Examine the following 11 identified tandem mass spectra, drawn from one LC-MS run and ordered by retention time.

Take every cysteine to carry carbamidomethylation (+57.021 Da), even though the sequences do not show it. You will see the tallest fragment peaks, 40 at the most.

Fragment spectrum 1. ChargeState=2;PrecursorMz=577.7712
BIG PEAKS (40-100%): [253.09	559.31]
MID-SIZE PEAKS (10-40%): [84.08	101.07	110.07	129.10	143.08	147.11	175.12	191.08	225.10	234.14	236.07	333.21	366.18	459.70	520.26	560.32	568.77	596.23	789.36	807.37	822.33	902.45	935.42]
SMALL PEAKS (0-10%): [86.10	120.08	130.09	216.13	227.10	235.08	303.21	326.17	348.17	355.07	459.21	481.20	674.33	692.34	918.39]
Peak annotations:
147.11,y1
234.14,y2
333.21,y3
559.31,y5
674.33,y6
789.36,y7
902.45,y8
520.26,y9²⁺
253.09,b2
366.18,b3
481.20,b4
596.23,b5
822.33,b7
129.10,y1-H2O
130.09,y1-NH3
216.13,y2-H2O
235.08,b2-H2O
348.17,b3-H2O
225.10,a2
568.77,precursor-H2O²⁺
227.10,internal PE
326.17,internal PEV
84.08,K-NH3 immonium
86.10,L/I immonium
110.07,H immonium
Best match: DHLDDPEVSK 0.99
Chemical formula: C48H75N13O20 | Explained intensity: 73% | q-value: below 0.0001 | Order not fixed by the main ion series: P6-E7

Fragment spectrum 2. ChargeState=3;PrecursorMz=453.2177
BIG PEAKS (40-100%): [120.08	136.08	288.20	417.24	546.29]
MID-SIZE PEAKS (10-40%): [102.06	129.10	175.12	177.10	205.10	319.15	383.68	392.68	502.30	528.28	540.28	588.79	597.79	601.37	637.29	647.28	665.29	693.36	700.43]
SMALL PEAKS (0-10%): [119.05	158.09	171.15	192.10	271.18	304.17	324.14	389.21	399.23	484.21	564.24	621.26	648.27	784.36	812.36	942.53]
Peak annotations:
175.12,y1
288.20,y2
417.24,y3
546.29,y4
693.36,y5
540.28,y8²⁺
597.79,y9²⁺
564.24,b4
665.29,b5
812.36,b6
158.09,y1-NH3
271.18,y2-NH3
399.23,y3-H2O
528.28,y4-H2O
588.79,y9-H2O²⁺
647.28,b5-H2O
324.14,b5-H2O²⁺
637.29,a5
784.36,a6
102.06,E immonium
120.08,F immonium
136.08,Y immonium
Best match: YDRETFEELR 0.99
Chemical formula: C59H88N16O21 | Explained intensity: 72% | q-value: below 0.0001 | Order not fixed by the main ion series: R3-E4

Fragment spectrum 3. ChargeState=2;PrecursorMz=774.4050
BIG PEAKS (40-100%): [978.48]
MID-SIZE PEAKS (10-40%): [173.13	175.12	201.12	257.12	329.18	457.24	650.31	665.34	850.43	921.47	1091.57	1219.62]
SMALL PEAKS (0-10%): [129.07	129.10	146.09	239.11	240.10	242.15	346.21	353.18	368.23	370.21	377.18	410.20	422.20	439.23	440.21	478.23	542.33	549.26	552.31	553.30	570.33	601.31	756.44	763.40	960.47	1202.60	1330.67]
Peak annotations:
175.12,y1
377.18,y3
478.23,y4
549.26,y5
650.31,y6
763.40,y7
850.43,y8
921.47,y9
978.48,y10
1091.57,y11
1219.62,y12
201.12,b2
329.18,b3
457.24,b4
570.33,b5
960.47,y10-H2O
1202.60,y12-NH3
601.31,y12-H2O²⁺
1330.67,y13-NH3
665.34,y13-H2O²⁺
439.23,b4-H2O
440.21,b4-NH3
552.31,b5-H2O
553.30,b5-NH3
173.13,a2
542.33,a5
129.07,internal GA
242.15,internal LQ
257.12,internal QQ
370.21,internal LQQ
Best match: SLQQIGASLTATSDR 0.99
Chemical formula: C63H110N20O25 | Explained intensity: 90% | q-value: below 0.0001 | Order not fixed by the main ion series: S1-L2, S13-D14

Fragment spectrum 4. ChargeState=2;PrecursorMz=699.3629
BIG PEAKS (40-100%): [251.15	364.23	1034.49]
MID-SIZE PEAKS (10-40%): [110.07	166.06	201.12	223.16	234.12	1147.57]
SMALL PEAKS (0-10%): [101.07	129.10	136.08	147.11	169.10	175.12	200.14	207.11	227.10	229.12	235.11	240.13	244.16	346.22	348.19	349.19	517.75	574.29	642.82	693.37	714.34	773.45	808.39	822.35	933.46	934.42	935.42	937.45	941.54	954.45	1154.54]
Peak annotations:
175.12,y1
693.37,y6
808.39,y7
1034.49,y9
517.75,y9²⁺
1147.57,y10
574.29,y10²⁺
642.82,y11²⁺
251.15,b2
364.23,b3
346.22,b3-H2O
223.16,a2
201.12,internal VT
227.10,internal PE
348.19,internal FVT
110.07,H immonium
Best match: IHLPEDFVTGNR 0.99
Chemical formula: C62H96N18O19 | Explained intensity: 72% | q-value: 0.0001 | Order not fixed by the main ion series: P4-E5, F7-N11

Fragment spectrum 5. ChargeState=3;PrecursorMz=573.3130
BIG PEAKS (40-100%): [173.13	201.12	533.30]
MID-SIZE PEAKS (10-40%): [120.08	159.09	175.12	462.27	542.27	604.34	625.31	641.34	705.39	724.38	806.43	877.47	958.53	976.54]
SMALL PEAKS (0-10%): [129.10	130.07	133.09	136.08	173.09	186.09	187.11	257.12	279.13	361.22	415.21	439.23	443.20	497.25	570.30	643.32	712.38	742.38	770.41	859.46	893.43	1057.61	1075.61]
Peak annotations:
175.12,y1
361.22,y3
462.27,y4
533.30,y5
604.34,y6
705.39,y7
806.43,y8
877.47,y9
976.54,y10
1075.61,y11
201.12,b2
643.32,b7
742.38,b8
859.46,y9-H2O
958.53,y10-H2O
1057.61,y11-H2O
439.23,b6-H2O
625.31,b7-H2O
724.38,b8-H2O
173.13,a2
173.09,internal AT
186.09,internal AGG
187.11,internal SV
257.12,internal AGGA
159.09,W immonium
Best match: TVAGGAWVVATTAATSVR 0.99
Chemical formula: C75H124N22O24 | Explained intensity: 82% | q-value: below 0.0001 | Order not fixed by the main ion series: T1-V2, A3-W7, S16-V17

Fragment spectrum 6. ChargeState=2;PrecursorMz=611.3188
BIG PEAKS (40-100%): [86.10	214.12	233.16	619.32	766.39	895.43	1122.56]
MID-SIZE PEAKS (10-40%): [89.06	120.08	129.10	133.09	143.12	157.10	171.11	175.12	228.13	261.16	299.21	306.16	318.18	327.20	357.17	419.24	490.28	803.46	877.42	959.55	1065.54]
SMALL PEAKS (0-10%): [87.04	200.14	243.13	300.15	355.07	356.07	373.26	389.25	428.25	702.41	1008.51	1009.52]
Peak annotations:
175.12,y1
306.16,y2
419.24,y3
490.28,y4
619.32,y5
766.39,y6
895.43,y7
1008.51,y8
1065.54,y9
1122.56,y10
157.10,b2
214.12,b3
327.20,b4
877.42,y7-H2O
129.10,a2
299.21,a4
143.12,internal GL-CO
171.11,internal GL
228.13,internal GGL
243.13,internal LE
300.15,internal GLE
357.17,internal GGLE
86.10,L/I immonium
120.08,F immonium
Best match: VGGLEFEALMR 0.99
Chemical formula: C54H88N14O16S | Explained intensity: 73% | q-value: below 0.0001 | Order not fixed by the main ion series: none
Further peaks fit a co-eluting peptide: LFGVTTLDVVR, 2+, precursor 610.36. Ions: b2 261.16, b3 318.18, y3 373.26, y6 702.41, y7 803.46, y9 959.55

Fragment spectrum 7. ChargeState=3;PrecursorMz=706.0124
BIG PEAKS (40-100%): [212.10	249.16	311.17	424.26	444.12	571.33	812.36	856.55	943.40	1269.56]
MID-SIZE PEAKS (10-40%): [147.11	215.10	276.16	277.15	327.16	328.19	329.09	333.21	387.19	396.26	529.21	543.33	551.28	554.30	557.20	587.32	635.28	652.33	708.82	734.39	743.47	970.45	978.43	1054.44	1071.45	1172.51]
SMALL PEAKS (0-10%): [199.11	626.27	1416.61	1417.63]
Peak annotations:
147.11,y1
276.16,y2
551.28,y4
652.33,y5
812.36,y6
943.40,y7
1071.45,y8
1172.51,y9
1269.56,y10
635.28,y10²⁺
1416.61,y11
708.82,y11²⁺
277.15,b2
587.32,b5
387.19,y3-NH3
1054.44,y8-NH3
626.27,y10-H2O²⁺
249.16,a2
199.11,internal PT
212.10,internal PN
311.17,internal PNV
327.16,internal PTQ
424.26,internal IPNV
571.33,internal PNVLF
Best match: YIPNVLFPTQMCTFQEK 0.99
Chemical formula: C97H146N22O27S2 | Explained intensity: 68% | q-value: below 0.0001 | Order not fixed by the main ion series: Y1-I2, P3-V5, F14-Q15

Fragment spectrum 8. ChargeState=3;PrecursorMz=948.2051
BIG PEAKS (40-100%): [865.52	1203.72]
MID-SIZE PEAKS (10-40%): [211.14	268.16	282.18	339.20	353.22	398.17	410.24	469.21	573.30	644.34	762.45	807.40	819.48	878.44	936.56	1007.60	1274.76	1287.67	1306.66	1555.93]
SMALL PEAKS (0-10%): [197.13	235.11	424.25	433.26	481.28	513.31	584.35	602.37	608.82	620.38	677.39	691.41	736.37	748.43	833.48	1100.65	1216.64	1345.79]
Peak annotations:
513.31,y5
584.35,y6
865.52,y9
433.26,y9²⁺
936.56,y10
1007.60,y11
1203.72,y13
602.37,y13²⁺
1274.76,y14
1345.79,y15
1555.93,y17
235.11,b2
398.17,b3
469.21,b4
736.37,b7
807.40,b8
878.44,b9
1216.64,b13
1287.67,b14
197.13,internal PV
211.14,internal PL
268.16,internal PAV
282.18,internal APL
339.20,internal APAV
353.22,internal AAPL
410.24,internal PAVAA
Best match: YAYAPAVAAPAVAAPLAAPVAAPLAAPVAAR 0.99
Chemical formula: C134H212N34O34 | Explained intensity: 81% | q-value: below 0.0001 | Order not fixed by the main ion series: Y1-A2, P5-V7, P10-A13, P15-L16, P19-V20, P23-A25, P27-R31

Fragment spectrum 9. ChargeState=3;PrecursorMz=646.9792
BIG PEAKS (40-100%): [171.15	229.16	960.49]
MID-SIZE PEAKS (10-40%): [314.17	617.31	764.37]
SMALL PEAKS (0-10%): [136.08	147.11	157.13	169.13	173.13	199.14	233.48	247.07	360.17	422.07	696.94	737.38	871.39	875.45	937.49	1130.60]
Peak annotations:
147.11,y1
617.31,y5
764.37,y6
960.49,y8
1130.60,y10
199.14,b2
314.17,b3
171.15,a2
247.07,internal DM
Best match: VVDMFGCGLPVFAHDFK 0.90
Chemical formula: C90H131N21O23S2 | Explained intensity: 65% | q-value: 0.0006 | Order not fixed by the main ion series: M4-C7, G8-L9, P10-V11, A13-F16

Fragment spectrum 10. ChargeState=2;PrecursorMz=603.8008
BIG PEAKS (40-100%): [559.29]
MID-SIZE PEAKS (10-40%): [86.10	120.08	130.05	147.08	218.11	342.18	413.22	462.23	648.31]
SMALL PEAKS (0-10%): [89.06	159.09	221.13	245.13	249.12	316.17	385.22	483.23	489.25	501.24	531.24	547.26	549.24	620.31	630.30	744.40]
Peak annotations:
147.08,y1
218.11,y2
462.23,y4
559.29,y5
249.12,b2
549.24,b5
648.31,b6
130.05,y1-NH3
531.24,b5-H2O
630.30,b6-H2O
221.13,a2
620.31,a6
245.13,internal PF
342.18,internal PPF
413.22,internal PPFA
120.08,F immonium
159.09,W immonium
Best match: TFGGWVPPFAQ 0.99
Chemical formula: C60H79N13O14 | Explained intensity: 87% | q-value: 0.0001 | Order not fixed by the main ion series: T1-F2, G3-W5, P8-F9

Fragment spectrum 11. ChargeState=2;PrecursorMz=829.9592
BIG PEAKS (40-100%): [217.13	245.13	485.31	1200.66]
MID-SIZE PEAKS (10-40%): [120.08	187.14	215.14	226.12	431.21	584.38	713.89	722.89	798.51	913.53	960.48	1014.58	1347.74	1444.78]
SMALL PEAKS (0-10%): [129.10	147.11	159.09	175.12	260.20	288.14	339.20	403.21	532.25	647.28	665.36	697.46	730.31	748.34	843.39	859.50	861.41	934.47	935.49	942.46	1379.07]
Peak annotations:
147.11,y1
260.20,y2
485.31,y4
584.38,y5
697.46,y6
798.51,y7
913.53,y8
1014.58,y9
1200.66,y10
1347.74,y11
1444.78,y12
722.89,y12²⁺
215.14,b2
861.41,b7
129.10,y1-H2O
665.36,y11-H2O²⁺
713.89,y12-H2O²⁺
187.14,a2
217.13,internal PF-CO
226.12,internal PQ
245.13,internal PF
288.14,internal WT
339.20,internal PQI
431.21,internal PFW
532.25,internal PFWT
647.28,internal PFWTD
120.08,F immonium
159.09,W immonium
Best match: TLPFWTDTIVPQIK 0.99
Chemical formula: C80H123N17O21 | Explained intensity: 91% | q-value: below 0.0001 | Order not fixed by the main ion series: T1-L2, P11-Q12

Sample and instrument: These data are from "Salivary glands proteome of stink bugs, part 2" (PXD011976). This one is from Nezara viridula. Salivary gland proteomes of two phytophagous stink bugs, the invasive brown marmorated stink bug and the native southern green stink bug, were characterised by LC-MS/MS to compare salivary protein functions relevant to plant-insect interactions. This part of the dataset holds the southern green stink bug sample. Sample details: material: salivary glands; sex and stage: mature female; extract: soluble protein extract, trypsin digest. Enzyme: trypsin. What were the spectra measured on? Q Exactive Plus.